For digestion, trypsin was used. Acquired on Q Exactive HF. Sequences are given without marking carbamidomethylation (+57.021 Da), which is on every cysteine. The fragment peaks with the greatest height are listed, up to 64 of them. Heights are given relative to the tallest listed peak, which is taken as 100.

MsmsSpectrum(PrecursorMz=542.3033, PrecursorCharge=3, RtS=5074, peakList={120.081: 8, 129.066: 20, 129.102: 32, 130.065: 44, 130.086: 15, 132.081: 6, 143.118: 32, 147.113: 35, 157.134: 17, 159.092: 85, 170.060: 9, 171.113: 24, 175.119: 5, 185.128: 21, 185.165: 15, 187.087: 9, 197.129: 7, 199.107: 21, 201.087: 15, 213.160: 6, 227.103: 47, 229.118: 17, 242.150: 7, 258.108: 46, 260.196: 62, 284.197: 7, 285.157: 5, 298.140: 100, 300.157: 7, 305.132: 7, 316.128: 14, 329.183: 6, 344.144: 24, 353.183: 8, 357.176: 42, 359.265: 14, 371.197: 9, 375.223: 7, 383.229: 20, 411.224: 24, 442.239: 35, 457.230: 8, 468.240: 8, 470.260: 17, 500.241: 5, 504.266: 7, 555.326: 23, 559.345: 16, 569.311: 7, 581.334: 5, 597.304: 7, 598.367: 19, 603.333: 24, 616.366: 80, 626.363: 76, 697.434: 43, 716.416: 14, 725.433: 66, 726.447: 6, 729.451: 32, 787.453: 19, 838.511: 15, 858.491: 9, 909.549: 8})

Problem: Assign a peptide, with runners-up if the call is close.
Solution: VAPEALWELGAEVIK
Assignment confidence: near certain
Close rivals: none found

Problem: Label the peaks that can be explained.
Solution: 129.10 is y1-H2O | 130.09 is y1-NH3 | 143.12 is a2 | 147.11 is y1 | 159.09 is imm(W) | 171.11 is b2 | 242.15 is internal-LGA | 258.11 is internal-GAE | 260.20 is y2 | 298.14 is internal-APE | 300.16 is internal-ELG | 357.18 is internal-GAEV | 359.27 is y3 | 411.22 is internal-PEAL | 468.24 is b5 | 559.35 is y5 | 581.33 is b6 | 597.30 is internal-PEALW | 616.37 is y6 | 729.45 is y7 | 858.49 is y8

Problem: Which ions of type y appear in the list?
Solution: y1, y2, y3, y5, y6, y7 and y8.

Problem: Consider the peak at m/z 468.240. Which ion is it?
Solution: Ion b5 is the peak at m/z 468.240: the first 5 residues (VAPEA), charge 1+.

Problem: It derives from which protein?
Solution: Phosphoglucosamine mutase (glmM, A0A1I7MZS7, Hyphomicrobium facile), residues 191 to 205 (shared; other genes: 1).